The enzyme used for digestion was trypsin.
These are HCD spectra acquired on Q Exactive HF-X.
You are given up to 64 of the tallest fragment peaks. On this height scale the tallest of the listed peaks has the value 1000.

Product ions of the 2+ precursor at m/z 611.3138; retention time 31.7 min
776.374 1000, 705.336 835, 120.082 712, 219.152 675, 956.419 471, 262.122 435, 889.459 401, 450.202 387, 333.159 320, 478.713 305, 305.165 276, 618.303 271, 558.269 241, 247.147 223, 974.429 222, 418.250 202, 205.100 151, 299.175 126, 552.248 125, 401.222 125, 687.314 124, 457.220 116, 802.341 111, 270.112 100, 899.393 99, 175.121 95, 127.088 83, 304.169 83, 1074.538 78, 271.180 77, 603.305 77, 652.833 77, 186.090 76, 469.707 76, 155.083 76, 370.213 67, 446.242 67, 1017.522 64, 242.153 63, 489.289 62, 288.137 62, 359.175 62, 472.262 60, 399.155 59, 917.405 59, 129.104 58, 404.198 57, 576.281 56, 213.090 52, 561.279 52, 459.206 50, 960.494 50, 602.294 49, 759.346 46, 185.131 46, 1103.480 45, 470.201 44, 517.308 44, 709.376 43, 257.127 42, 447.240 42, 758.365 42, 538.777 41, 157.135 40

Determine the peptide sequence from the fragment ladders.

Given a precursor m/z of 611.3138 and a charge of 2+, the neutral mass equals 1220.613 Da.

y series, read from the C-terminus, beginning at water plus a proton (19.018):
y1 175.121: +156.103 = R
y 447.240: +272.119 = a gap that this step does not resolve
y 561.279: +114.039 = N
y 618.303: +57.024 = G
y 705.336: +87.033 = S
y 776.374: +71.038 = A
y 889.459: +113.085 = L/I
y 960.494: +71.035 = A
y 1017.522: +57.028 = G
y 1074.538: +57.016 = G
Intact peptide (MH+) less the final y ion: 147.08 = F

b series, read from the N-terminus, beginning at a proton (1.007):
b2 205.100: +204.093 = possibly F + G (order not shown)
b3 262.122: +57.022 = G
b4 333.159: +71.037 = A
b5 446.242: +113.083 = L/I

Combined: FGGALASGN{272.119}R. These steps give only the mass of each gap. Any L could be I.

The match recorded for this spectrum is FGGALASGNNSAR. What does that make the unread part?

Gap 272.119 -> NSA (272.112)
Peptide mass: 1220.590 Da (calculated).

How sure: 0.90
Peak identities: imm(F) (120.082), int AL-28 (157.135), y1 (175.121), int AL (185.131), int GGA (186.090), b2 (205.100), int GAL (242.153), b3 (262.122), int GGAL (299.175), a4 (305.165), b4 (333.159), a5 (418.250), b5 (446.242), y4 (447.240), y5 (561.279), y6 (618.303), y7 (705.336), y8-18 (758.365), y8-17 (759.346), y8 (776.374), y9 (889.459), y10 (960.494), y11 (1017.522), y12 (1074.538)